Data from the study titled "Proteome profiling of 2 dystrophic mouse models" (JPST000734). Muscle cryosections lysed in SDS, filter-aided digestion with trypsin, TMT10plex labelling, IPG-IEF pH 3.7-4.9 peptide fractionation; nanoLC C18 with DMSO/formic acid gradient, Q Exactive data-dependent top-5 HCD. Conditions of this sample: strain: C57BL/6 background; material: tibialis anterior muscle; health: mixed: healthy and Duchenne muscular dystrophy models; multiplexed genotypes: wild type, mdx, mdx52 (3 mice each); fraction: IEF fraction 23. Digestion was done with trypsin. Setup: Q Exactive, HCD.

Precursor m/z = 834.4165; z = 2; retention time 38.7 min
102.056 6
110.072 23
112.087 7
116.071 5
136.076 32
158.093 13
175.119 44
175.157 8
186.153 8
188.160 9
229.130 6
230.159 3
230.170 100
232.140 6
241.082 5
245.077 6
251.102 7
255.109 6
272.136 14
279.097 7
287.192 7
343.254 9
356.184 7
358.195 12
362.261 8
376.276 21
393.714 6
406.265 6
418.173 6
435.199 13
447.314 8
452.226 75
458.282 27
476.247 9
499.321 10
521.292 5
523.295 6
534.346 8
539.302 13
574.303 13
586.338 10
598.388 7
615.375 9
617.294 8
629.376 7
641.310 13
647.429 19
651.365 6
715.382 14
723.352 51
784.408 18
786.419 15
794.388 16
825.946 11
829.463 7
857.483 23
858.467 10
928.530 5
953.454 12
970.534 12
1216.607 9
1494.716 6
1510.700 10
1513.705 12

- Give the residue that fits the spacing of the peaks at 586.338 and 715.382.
  The match is glutamate (E): gap 129.044, residue mass 129.043.

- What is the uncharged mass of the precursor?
  It comes to 1666.818 Da, via (m/z − 1.00728) × 2.

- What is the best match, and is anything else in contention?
  [TMT6plex]-K[Succinyl]QEAAIMDYNR (90%)

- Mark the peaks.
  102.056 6 immonium E
110.072 23 unknown
112.087 7 immonium R-NH3
116.071 5 unknown
136.076 32 immonium Y
158.093 13 y1-NH3
175.119 44 y1
175.157 8 unknown
186.153 8 unknown
188.160 9 unknown
229.130 6 unknown
230.159 3 unknown
230.170 100 cleaved tag
232.140 6 unknown
241.082 5 unknown
245.077 6 unknown
251.102 7 unknown
255.109 6 unknown
272.136 14 y2-NH3
279.097 7 unknown
287.192 7 unknown
343.254 9 unknown
356.184 7 unknown
358.195 12 unknown
362.261 8 unknown
376.276 21 unknown
393.714 6 unknown
406.265 6 unknown
418.173 6 unknown
435.199 13 y3-NH3
447.314 8 unknown
452.226 75 y3
458.282 27 b1
476.247 9 unknown
499.321 10 unknown
521.292 5 unknown
523.295 6 unknown
534.346 8 unknown
539.302 13 unknown
574.303 13 unknown
586.338 10 b2
598.388 7 unknown
615.375 9 unknown
617.294 8 unknown
629.376 7 unknown
641.310 13 unknown
647.429 19 unknown
651.365 6 unknown
715.382 14 b3
723.352 51 unknown
784.408 18 unknown
786.419 15 b4
794.388 16 unknown
825.946 11 unknown
829.463 7 unknown
857.483 23 unknown
858.467 10 unknown
928.530 5 unknown
953.454 12 y8
970.534 12 b6
1216.607 9 b8
1494.716 6 unknown
1510.700 10 unknown
1513.705 12 unknown

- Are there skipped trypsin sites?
  None present.

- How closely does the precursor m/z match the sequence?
  The calculated value is m/z 834.4167, and the resulting error is -0.2 ppm.

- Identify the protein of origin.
  Laminin subunit gamma-1 (Lamc1, P02468), residues 1565 to 1575.